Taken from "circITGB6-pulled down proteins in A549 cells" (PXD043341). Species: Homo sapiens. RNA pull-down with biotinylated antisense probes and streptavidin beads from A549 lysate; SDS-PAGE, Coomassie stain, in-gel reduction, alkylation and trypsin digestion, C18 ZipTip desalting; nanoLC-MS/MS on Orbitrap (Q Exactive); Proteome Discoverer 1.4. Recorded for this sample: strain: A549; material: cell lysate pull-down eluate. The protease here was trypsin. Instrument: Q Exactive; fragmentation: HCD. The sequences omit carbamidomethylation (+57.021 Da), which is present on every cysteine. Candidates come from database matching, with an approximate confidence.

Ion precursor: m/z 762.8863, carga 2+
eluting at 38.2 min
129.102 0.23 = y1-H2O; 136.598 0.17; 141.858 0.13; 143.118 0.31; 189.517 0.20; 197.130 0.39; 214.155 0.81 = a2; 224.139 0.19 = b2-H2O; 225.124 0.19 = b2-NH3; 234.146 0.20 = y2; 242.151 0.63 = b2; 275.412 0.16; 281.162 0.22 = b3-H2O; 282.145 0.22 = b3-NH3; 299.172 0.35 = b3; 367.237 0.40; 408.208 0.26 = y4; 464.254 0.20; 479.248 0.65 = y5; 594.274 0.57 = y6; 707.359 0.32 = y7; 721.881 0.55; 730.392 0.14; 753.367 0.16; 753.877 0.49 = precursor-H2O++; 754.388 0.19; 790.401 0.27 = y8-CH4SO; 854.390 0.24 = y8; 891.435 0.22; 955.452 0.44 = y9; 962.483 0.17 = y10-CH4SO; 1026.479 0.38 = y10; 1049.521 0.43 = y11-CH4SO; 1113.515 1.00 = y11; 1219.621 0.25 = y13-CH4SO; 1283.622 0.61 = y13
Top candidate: QLGISATM[Oxidation]LN[Deamidated]ASSSK
Match probability: 99%
Calculated monoisotopic mass: 1523.7501 Da
Mass error: +5.2 ppm
Matched intensity: 74%
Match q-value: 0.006
Protein match: ATP-dependent DNA helicase Q1 (RECQL, P46063)
Taxon: Homo sapiens
Neutral mass: 1523.758 Da